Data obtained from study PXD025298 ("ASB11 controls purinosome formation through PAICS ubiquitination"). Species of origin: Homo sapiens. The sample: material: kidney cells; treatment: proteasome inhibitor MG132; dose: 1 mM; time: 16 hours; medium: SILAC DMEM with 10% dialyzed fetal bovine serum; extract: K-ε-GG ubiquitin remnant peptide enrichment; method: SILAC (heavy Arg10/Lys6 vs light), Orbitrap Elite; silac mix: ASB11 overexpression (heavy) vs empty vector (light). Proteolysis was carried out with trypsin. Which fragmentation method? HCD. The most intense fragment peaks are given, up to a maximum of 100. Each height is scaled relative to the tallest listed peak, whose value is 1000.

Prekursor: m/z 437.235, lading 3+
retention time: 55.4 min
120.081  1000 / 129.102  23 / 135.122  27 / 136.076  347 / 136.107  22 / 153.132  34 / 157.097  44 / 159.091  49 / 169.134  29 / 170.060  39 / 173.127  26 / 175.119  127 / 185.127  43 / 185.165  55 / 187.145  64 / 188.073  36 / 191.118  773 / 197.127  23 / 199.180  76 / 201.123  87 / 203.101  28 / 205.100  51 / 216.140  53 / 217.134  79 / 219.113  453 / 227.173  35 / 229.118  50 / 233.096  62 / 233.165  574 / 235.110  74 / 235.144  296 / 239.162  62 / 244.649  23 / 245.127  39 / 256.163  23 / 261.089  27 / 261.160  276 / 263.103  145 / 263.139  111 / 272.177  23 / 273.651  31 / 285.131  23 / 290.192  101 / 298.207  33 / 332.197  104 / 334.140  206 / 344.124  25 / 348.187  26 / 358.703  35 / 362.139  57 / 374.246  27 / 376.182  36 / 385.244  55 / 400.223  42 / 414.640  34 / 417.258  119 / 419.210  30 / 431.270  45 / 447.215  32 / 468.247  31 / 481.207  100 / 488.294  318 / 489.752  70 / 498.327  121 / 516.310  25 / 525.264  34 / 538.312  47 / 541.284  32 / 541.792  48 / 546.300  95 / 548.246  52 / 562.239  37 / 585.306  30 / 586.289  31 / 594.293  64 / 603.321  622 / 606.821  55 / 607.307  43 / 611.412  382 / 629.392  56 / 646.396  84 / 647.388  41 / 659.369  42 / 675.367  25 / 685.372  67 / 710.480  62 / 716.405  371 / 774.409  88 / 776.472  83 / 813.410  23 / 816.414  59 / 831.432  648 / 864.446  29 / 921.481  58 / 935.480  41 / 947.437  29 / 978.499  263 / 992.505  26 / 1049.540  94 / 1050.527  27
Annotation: imm(F) 120.081, y1 175.119, int. FA-CO 191.118, int. DL-CO 201.123, int. FA 219.113, int. DL 229.118, a2 233.165, int. FD-CO 235.110, y3²⁺ 244.649, b2 261.160, int. FD 263.103, b3 332.197, int. AFD 334.140, y5²⁺ 358.703, int. FDL 376.182, y2 417.258, int. FAFD 481.207, y3 488.294, y7²⁺ 489.752, y4-H2O 585.306, y4-NH3 586.289, b5 594.293, y4 603.321, y5 716.405, y6 831.432, y7 978.499, y8 1049.540, y8 13C 1050.527
Candidate: IFAFDLDAK[+114.0429]R
Conf.: 0.99
Elemental formula: C60H92N16O17
Theoretical neutral mass: 1308.6826 Da
Explained intensity: 62%
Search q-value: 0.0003
Order not shown by the fragments: I1-F2